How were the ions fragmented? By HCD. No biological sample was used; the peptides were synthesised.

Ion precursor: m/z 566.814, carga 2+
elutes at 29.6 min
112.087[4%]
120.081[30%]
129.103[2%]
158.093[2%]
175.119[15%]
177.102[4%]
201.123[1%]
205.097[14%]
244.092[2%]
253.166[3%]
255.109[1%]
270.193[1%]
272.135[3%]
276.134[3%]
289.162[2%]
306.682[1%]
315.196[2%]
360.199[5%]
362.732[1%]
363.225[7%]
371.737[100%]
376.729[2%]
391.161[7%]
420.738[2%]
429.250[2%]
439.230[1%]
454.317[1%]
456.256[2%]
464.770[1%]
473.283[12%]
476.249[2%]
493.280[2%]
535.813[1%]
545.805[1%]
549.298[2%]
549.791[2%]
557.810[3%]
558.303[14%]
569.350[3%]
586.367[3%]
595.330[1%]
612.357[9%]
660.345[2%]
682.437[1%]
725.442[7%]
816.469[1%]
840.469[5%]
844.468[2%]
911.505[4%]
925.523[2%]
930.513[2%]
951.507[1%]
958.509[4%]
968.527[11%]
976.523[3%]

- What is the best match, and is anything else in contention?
    FGADIRLANR, probability 99%

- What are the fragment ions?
  112.087 [imm. R-NH3]; 120.081 [imm. F]; 158.093 [y1-NH3]; 175.119 [y1]; 177.102 [a2]; 205.097 [b2]; 244.092 [GAD internal]; 270.193 [IR internal]; 272.135 [y2-NH3]; 276.134 [b3]; 289.162 [y2]; 306.682 [y5-NH3 2+]; 315.196 [y5 2+]; 360.199 [y3]; 363.225 [y6-NH3 2+]; 371.737 [y6 2+]; 391.161 [b4]; 420.738 [y7-NH3 2+]; 429.250 [y7 2+]; 456.256 [y4-NH3]; 464.770 [y8 2+]; 473.283 [y4]; 493.280 [y9 2+]; 557.810 [parent-H2O 2+]; 558.303 [parent-NH3 2+]; 612.357 [y5-NH3]; 660.345 [b6]; 725.442 [y6-NH3]; 816.469 [a8]; 840.469 [y7-NH3]; 844.468 [b8]; 911.505 [y8-NH3]; 930.513 [a9]; 958.509 [b9]; 968.527 [y9-NH3]